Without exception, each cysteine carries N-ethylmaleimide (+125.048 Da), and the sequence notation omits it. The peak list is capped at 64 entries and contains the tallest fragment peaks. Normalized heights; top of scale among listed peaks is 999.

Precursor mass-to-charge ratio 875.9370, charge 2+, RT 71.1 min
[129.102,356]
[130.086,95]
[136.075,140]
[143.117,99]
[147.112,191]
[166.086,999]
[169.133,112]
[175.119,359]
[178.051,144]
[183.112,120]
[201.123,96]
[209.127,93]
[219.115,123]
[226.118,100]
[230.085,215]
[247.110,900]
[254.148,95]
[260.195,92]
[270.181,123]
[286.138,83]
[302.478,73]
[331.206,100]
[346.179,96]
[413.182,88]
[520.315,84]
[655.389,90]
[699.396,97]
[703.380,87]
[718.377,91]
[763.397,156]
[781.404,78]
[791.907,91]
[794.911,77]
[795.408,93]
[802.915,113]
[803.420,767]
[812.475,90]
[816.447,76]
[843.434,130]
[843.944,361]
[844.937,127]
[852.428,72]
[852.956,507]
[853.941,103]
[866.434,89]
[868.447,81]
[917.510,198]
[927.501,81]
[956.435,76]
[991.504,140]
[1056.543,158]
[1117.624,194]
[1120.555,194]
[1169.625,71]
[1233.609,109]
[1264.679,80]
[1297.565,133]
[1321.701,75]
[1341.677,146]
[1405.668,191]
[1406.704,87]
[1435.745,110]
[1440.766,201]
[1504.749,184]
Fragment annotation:
- 147.112: y1 +K
- 260.195: y2 +I
- 520.315: y4 +M(ox)I
- 763.397: y6 +NE
- 991.504: y8 +DI
- 1120.555: y9 +E
- 1405.668: y12 +GDL
- 1504.749: y13 +V
- 247.110: b2 +VM(ox)
- 346.179: b3 +V
- 129.102: y1-H2O
- 130.086: y1-NH3
- 699.396: y6-CH4SO
- 1341.677: y12-CH4SO
- 183.112: b2-CH4SO
- 219.115: a2
- 286.138: int(GDL)
Best candidate: VM(ox)VGDLEDINEM(ox)IIK
Reliability: almost certain, 99%
Modifications: oxidation on M2 and oxidation on M12 | Formula: C74H127N17O27S2 | Calculated monoisotopic mass: 1749.8529 Da | Share of listed intensity explained: 30% | Bonds covered: 8 of 14 | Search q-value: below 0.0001 | Protein's organism: Rattus norvegicus | Residues whose order the peaks leave open: V1-M2, G4-L6, D8-I9, N10-E11, M12-I13

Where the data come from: Sample organism: Rattus norvegicus. The sample: material: cardiac mitochondria; treatment: ex vivo ischemia-reperfusion; medium: hyperglycemic Krebs-Henseleit buffer. The proteins underwent trypsin digestion. What were the spectra measured on? Q Exactive HF.